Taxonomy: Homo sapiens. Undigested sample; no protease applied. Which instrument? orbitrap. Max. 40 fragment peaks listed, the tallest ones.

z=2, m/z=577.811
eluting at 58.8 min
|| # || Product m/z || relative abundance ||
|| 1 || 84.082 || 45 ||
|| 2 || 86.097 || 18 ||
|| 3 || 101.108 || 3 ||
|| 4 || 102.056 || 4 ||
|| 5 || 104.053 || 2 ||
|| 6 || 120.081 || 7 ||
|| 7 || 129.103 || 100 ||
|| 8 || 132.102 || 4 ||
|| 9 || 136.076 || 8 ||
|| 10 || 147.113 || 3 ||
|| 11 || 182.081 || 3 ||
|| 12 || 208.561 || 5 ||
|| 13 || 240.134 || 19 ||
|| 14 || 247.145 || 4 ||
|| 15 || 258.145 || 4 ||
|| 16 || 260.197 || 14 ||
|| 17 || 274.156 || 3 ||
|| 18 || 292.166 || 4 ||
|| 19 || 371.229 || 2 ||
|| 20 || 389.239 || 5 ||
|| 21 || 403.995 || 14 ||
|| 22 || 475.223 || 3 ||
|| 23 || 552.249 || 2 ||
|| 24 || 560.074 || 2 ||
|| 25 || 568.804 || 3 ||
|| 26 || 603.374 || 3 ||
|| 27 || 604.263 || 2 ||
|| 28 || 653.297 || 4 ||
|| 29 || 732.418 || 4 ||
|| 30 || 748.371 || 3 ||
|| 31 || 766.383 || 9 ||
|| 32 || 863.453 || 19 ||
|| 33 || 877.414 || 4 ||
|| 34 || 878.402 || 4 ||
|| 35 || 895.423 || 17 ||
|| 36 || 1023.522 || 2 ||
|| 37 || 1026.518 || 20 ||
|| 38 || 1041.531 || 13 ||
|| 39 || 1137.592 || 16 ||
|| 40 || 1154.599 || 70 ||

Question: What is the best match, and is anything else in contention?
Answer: KYMETIEKL
P(correct): 99%
Not ruled out: none close

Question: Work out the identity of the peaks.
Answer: K-NH3 immonium at 84.082; L/I immonium at 86.097; a1 at 101.108; E immonium at 102.056; M immonium at 104.053; y1 at 132.102; Y immonium at 136.076; y2 at 260.197; b2-H2O at 274.156; b2 at 292.166; y3-H2O at 371.229; y3 at 389.239; int(METI) at 475.223; b4 at 552.249; precursor-H2O++ at 568.804; y5 at 603.374; b5 at 653.297; y6 at 732.418; b6-H2O at 748.371; b6 at 766.383; y7 at 863.453; b7-H2O at 877.414; b7-NH3 at 878.402; b7 at 895.423; b8 at 1023.522; y8 at 1026.518